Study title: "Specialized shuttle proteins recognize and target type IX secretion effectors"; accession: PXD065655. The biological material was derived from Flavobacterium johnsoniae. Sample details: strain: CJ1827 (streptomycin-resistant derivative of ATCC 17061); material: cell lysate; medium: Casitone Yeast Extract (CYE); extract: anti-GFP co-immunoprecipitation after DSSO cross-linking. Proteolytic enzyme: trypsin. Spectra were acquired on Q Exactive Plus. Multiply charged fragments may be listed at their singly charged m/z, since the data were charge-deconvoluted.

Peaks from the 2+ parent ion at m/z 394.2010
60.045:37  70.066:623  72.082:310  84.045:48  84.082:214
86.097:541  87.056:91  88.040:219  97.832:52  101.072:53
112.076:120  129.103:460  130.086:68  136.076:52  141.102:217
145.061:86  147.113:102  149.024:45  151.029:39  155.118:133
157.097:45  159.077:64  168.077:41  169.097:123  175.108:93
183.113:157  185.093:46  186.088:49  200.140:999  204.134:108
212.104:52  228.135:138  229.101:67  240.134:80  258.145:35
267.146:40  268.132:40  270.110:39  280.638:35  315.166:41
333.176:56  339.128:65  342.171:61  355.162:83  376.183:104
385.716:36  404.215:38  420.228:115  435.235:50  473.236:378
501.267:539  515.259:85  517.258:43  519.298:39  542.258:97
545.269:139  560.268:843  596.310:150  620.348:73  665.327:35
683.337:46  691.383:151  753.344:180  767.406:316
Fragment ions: 200.14 [a2], 560.27 [y5], 70.07 [immonium P], 86.10 [immonium L/I], 129.10 [y1-H2O], 473.24 [y4], 84.08 [immonium K-NH3], 228.14 [b2], 204.13 [y2], 376.18 [y3], 147.11 [y1], 542.26 [y5-H2O], 87.06 [a1], 130.09 [y1-NH3], 185.09 [SP internal], 157.10 [SP-CO internal], 315.17 [b3], 270.11 [PD[Carbamidomethyl] internal], 60.05 [immonium S], 280.64 [y5++]
Possible identities:
1. NISPD[Carbamidomethyl]GK (confidence 90%)
Chemical formula: C32H54N10O13; Monoisotopic mass: 786.3872 Da; Mass error: +0.3 ppm; Intensity explained: 53%; Bond coverage: 5 of 6; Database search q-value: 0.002; Protein: Peptidase S9, prolyl oligopeptidase active site domain protein (Fjoh_0636, A5FM97); Organism: Flavobacterium johnsoniae; Observed mass: 786.387 Da; Order not fixed by the main ion series: N1-I2